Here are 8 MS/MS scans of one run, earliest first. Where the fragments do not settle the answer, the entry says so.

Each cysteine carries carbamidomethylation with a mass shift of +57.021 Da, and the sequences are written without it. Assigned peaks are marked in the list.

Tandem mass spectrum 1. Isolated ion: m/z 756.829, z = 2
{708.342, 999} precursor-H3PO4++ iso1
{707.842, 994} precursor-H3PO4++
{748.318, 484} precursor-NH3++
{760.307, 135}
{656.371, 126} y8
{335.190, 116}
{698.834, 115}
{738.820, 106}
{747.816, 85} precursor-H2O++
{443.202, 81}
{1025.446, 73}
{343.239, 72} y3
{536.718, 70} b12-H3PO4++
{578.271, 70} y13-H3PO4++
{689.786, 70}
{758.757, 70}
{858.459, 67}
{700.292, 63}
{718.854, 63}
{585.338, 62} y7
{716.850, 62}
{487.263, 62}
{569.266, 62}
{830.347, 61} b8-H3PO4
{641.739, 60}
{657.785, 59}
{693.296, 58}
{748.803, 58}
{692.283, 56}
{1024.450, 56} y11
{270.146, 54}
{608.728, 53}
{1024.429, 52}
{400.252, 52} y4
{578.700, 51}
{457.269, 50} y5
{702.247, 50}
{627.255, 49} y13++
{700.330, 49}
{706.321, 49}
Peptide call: KMNDSNS(ph)AGAGGPVK
P(correct): 0.60
Could also be: KMNDS(ph)NSAGAGGPVK [0.40]
These differ only in where the modification sits.
Measured neutral mass: 1511.643 Da

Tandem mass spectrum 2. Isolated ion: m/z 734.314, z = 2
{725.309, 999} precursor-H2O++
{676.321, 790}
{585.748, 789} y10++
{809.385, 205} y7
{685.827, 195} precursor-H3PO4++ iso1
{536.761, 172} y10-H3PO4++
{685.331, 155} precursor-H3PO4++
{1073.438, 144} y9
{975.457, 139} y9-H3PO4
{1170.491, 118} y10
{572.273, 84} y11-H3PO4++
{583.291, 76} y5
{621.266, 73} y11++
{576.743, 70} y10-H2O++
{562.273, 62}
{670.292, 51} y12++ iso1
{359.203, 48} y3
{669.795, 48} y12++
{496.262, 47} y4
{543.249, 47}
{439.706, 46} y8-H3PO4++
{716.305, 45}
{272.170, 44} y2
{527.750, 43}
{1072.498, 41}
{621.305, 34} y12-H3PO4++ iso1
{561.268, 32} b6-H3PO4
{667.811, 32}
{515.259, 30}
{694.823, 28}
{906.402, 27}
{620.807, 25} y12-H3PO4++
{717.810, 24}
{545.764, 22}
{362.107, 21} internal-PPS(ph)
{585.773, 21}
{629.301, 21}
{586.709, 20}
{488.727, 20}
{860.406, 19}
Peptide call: EPAPPS(ph)PESHSPR
P(correct): 0.99
Chemical formula: C59H91N18O24P | Measured neutral mass: 1466.613 Da

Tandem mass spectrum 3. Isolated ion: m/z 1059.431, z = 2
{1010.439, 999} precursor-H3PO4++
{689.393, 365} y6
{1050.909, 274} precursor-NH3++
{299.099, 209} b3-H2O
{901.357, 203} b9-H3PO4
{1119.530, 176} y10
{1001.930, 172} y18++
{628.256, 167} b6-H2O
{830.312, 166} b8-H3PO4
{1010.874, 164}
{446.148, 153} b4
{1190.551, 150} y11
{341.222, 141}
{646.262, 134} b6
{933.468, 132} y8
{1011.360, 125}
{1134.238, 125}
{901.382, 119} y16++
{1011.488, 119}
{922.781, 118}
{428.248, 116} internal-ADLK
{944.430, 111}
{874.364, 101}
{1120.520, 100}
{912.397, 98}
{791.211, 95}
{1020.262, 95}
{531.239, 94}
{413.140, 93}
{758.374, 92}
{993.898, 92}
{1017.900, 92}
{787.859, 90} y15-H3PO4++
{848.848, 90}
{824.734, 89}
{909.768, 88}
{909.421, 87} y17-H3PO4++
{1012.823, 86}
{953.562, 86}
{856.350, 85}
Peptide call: DSNELSDS(ph)AGEEDSADLKR
P(correct): 0.65
Could also be: DSNELS(ph)DSAGEEDSADLKR [0.35]
These differ only in where the modification sits.
Measured neutral mass: 2116.847 Da

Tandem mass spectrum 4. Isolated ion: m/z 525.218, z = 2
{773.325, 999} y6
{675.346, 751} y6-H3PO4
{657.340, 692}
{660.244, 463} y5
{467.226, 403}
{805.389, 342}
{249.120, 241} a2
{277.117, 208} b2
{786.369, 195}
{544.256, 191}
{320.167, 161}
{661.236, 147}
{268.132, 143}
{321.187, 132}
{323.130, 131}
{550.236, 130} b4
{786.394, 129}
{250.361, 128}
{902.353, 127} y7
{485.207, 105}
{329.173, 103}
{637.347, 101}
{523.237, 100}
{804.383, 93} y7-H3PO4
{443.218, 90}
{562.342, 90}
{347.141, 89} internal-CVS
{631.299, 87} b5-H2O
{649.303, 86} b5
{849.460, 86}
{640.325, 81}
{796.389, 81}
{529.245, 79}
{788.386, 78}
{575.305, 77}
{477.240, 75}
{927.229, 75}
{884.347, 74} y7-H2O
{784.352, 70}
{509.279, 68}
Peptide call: FEICVSS(ph)K
P(correct): 0.60
Could also be: FEICVS(ph)SK [0.40]
These differ only in where the modification sits.
Measured neutral mass: 1048.421 Da

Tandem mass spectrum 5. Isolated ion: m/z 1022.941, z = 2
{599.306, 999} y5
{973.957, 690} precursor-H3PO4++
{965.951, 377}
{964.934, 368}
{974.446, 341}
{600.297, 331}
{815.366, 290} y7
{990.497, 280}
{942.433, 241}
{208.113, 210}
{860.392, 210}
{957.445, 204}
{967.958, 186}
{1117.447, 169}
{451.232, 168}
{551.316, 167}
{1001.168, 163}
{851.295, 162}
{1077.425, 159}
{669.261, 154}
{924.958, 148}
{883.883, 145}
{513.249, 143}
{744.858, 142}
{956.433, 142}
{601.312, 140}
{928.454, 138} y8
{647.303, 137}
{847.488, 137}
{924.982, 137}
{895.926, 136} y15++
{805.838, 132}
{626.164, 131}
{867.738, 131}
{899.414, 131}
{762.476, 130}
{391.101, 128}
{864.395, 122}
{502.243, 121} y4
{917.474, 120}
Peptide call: S(ph)SPKS(ph)EIEVISEPPEEK
P(correct): 0.45
Could also be: SS(ph)PKS(ph)EIEVISEPPEEK [0.30]; S(ph)S(ph)PKSEIEVISEPPEEK [0.10]
These differ only in where the modification sits.
Measured neutral mass: 2043.867 Da

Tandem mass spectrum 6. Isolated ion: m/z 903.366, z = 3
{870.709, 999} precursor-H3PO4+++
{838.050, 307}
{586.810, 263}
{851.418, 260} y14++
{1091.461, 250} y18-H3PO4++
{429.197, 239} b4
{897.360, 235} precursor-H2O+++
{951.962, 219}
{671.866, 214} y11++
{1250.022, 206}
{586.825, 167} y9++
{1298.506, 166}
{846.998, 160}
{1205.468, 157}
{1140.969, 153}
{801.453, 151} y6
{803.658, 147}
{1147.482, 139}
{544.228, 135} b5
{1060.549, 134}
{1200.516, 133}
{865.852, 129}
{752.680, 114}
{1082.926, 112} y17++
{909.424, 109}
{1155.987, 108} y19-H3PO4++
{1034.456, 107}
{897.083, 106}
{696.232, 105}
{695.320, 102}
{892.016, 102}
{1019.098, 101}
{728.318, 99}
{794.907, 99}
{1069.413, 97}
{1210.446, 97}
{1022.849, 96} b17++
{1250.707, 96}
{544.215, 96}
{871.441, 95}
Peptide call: IGEEDS(ph)T(ph)DDEDGLLEEHKEFLK
P(correct): 0.90
Chemical formula: C108H168N26O51P2 | Measured neutral mass: 2707.076 Da

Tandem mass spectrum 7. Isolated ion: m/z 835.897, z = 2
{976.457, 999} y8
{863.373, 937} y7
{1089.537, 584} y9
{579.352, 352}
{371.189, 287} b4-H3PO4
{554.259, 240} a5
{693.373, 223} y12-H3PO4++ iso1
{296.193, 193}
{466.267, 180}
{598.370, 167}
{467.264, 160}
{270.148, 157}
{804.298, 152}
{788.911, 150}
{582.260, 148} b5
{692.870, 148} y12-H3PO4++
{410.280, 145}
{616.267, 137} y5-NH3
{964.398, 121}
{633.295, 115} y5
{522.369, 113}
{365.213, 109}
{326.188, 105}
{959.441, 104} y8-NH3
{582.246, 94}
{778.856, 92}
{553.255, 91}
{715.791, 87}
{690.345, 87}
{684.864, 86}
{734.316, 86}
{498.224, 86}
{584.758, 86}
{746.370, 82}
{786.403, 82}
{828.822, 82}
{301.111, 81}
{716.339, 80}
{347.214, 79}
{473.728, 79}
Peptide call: TSS(ph)LLILTENENEK
P(correct): 0.80
Could also be: TS(ph)SLLILTENENEK [0.05]; something unlisted [0.15]
These differ only in where the modification sits.
Measured neutral mass: 1669.779 Da

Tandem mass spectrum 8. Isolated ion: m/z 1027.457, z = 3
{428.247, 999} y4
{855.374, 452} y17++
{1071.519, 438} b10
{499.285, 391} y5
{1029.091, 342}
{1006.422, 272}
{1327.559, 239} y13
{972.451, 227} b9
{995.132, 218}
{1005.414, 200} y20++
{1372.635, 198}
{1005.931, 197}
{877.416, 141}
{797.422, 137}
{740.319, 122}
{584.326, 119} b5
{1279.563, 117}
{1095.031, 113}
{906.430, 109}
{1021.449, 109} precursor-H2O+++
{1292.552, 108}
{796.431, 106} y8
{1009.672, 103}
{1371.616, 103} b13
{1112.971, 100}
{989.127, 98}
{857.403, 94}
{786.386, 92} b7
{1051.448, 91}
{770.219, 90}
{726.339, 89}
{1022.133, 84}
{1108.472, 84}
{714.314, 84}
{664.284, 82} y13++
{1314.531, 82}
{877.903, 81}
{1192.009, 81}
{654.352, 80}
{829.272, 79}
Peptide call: LIDLEDSADVGDQPGEVGYSGS(ph)PAEAPPSK
P(correct): 0.55
Could also be: LIDLEDSADVGDQPGEVGY(ph)SGSPAEAPPSK [0.20]; LIDLEDSADVGDQPGEVGYS(ph)GSPAEAPPSK [0.15]
These differ only in where the modification sits.
Measured neutral mass: 3079.349 Da

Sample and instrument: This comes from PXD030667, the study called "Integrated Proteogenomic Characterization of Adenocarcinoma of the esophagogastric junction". The sample material stems from Homo sapiens. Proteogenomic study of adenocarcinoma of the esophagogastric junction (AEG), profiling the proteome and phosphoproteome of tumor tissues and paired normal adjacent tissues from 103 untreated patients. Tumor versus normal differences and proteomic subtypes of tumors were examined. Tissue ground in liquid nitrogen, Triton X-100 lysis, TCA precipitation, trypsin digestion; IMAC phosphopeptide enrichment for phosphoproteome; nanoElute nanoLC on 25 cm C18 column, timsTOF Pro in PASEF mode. The peptides come from proteins digested with trypsin.